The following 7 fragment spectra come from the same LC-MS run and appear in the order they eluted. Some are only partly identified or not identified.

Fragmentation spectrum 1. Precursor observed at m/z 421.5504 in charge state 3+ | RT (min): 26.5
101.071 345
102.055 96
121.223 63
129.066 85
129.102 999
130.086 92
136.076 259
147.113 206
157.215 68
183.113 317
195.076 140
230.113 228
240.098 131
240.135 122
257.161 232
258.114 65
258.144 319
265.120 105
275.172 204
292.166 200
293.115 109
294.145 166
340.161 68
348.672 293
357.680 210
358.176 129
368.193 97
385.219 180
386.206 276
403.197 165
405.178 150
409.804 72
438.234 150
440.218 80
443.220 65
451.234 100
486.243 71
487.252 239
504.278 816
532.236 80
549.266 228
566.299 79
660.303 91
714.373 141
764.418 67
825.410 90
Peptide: no confident match

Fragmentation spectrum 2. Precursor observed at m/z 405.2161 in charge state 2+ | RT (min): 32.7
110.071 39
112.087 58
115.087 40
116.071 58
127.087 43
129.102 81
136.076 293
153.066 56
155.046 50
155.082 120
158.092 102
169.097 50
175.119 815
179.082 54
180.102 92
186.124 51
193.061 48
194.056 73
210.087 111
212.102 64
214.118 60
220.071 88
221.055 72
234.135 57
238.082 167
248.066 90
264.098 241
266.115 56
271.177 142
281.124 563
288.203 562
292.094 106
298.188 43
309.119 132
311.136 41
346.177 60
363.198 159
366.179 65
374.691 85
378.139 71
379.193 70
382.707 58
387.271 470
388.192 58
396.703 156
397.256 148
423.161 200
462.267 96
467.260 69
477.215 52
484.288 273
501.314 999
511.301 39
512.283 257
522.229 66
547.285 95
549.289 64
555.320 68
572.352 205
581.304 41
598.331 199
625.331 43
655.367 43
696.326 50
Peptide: ND(-18.01)PNIVR
Match probability: 65%
Fragment matches: 112.087 -> R-17 immonium; 158.092 -> y1-17; 175.119 -> y1; 194.056 -> b2-18; 212.102 -> int. PN; 281.124 -> a3; 292.094 -> b3-17; 309.119 -> b3; 387.271 -> y3; 396.703 -> p-17(2+); 423.161 -> b4; 484.288 -> y4-17; 501.314 -> y4

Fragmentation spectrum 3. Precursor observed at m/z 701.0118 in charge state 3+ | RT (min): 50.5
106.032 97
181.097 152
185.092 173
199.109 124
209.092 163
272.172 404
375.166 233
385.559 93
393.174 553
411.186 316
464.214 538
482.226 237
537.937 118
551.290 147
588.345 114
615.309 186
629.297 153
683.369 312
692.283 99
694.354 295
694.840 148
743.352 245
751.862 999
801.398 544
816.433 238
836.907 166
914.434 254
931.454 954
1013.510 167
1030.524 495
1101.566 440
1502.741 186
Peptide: EPTTAVN(+0.98)GTQAVDNNTSKPR
Match probability: 90%
Fragment matches: 199.109 -> a2; 209.092 -> b2-18; 272.172 -> y2; 411.186 -> b4-18; 482.226 -> b5-18; 551.290 -> y10(2+); 588.345 -> y5; 615.309 -> y11(2+); 694.354 -> y13(2+); 743.352 -> y14-17(2+); 751.862 -> y14(2+); 801.398 -> y15(2+); 816.433 -> y7; 836.907 -> y16(2+); 914.434 -> y8-17; 931.454 -> y8; 1013.510 -> y9-17; 1030.524 -> y9; 1101.566 -> y10; 1502.741 -> y14

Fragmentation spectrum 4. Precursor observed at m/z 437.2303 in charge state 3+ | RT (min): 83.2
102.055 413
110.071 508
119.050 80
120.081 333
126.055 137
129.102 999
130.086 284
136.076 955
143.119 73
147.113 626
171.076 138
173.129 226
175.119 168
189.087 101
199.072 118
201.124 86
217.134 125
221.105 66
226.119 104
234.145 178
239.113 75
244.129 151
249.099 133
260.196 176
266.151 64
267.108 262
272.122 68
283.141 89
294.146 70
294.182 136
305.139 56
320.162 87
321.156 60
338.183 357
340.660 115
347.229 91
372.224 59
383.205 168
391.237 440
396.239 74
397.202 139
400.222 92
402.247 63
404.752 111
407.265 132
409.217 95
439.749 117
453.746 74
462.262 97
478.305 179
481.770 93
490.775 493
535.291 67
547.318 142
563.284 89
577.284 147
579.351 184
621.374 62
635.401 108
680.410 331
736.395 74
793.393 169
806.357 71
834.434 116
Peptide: KDGVYENIPFK
Match probability: 99%
Fragment matches: 102.055 -> E immonium; 120.081 -> F immonium; 129.102 -> y1-18; 130.086 -> y1-17; 136.076 -> Y immonium; 147.113 -> y1; 226.119 -> b2-18; 244.129 -> b2; 283.141 -> b3-18; 294.182 -> y2; 320.162 -> int. GVY; 372.224 -> a4; 391.237 -> y3; 400.222 -> b4; 535.291 -> a5; 563.284 -> b5; 806.357 -> b7

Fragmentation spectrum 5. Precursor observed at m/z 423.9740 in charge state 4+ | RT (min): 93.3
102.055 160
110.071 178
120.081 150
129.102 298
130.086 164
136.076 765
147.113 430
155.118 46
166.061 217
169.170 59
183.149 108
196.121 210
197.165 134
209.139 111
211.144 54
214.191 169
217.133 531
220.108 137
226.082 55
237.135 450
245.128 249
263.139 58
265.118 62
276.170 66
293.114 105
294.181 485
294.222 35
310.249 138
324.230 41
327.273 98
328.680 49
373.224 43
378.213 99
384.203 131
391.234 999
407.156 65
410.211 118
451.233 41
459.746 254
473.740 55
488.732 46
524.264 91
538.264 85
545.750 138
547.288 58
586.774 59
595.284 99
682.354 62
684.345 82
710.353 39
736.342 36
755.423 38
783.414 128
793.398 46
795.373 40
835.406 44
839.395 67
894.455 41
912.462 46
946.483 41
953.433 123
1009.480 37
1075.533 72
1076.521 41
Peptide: VHFKDGVYENIPFK
Match probability: 99%
Fragment matches: 102.055 -> E immonium; 110.071 -> H immonium; 120.081 -> F immonium; 129.102 -> y1-18; 130.086 -> y1-17; 136.076 -> Y immonium; 147.113 -> y1; 183.149 -> int. IP-28; 196.121 -> y3(2+); 209.139 -> a2; 211.144 -> int. IP; 217.133 -> int. PF-28; 237.135 -> b2; 245.128 -> int. PF; 263.139 -> int. VY; 265.118 -> int. YE-28; 276.170 -> y2-18; 293.114 -> int. YE; 294.181 -> y2; 373.224 -> y3-18; 384.203 -> b3; 391.234 -> y3; 407.156 -> int. YEN; 473.740 -> b8(2+); 538.264 -> b9(2+); 586.774 -> b10-17(2+); 595.284 -> b10(2+); 684.345 -> b6; 755.423 -> a7; 783.414 -> b7; 946.483 -> b8

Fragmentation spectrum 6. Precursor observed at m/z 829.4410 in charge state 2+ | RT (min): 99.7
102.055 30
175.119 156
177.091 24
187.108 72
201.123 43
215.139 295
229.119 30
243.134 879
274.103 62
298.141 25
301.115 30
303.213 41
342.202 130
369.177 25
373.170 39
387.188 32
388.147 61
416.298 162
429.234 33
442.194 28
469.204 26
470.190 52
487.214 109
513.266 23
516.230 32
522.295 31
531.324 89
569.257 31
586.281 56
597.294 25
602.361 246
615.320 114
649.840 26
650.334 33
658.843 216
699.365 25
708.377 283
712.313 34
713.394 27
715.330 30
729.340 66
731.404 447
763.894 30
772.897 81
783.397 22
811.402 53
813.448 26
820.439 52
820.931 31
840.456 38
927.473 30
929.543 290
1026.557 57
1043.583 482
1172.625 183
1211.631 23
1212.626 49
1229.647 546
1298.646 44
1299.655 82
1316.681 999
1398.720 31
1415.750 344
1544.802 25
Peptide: LEVSGENVVEADLKR
Match probability: 99%
Fragment matches: 102.055 -> E immonium; 175.119 -> y1; 187.108 -> int. VS; 201.123 -> int. EV-28; 215.139 -> a2; 229.119 -> int. EV; 243.134 -> b2; 274.103 -> int. SGE; 301.115 -> int. GEN; 303.213 -> y2; 342.202 -> b3; 373.170 -> int. EVSG; 388.147 -> int. SGEN; 416.298 -> y3; 429.234 -> b4; 522.295 -> y9(2+); 531.324 -> y4; 602.361 -> y5; 649.840 -> y12-18(2+); 650.334 -> y12-17(2+); 658.843 -> y12(2+); 699.365 -> y13-18(2+); 708.377 -> y13(2+); 712.313 -> b7-17; 713.394 -> y6-18; 729.340 -> b7; 731.404 -> y6; 763.894 -> y14-18(2+); 772.897 -> y14(2+); 813.448 -> y7-17; 820.439 -> p-18(2+); 820.931 -> p-17(2+); 927.473 -> b9; 929.543 -> y8; 1026.557 -> y9-17; 1043.583 -> y9; 1172.625 -> y10; 1211.631 -> y11-18; 1212.626 -> y11-17; 1229.647 -> y11; 1299.655 -> y12-17; 1316.681 -> y12; 1398.720 -> y13-17; 1415.750 -> y13; 1544.802 -> y14

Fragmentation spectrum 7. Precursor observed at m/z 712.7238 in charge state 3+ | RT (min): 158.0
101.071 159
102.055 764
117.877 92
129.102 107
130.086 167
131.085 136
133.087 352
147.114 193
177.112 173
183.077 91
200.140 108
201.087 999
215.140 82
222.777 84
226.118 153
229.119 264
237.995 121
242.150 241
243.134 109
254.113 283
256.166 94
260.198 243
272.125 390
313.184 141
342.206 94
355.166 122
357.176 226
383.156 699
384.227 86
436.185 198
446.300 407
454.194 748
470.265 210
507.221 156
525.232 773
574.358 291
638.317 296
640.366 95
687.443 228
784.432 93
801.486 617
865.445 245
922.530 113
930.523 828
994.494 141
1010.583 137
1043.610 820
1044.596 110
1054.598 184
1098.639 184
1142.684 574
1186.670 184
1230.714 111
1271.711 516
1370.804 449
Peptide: no reliable match

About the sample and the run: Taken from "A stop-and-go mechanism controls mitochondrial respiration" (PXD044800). The sample is from Saccharomyces cerevisiae. Conditions of this sample: material: mitochondria. Proteolytic enzyme: trypsin. The instrument used was Orbitrap Exploris 480.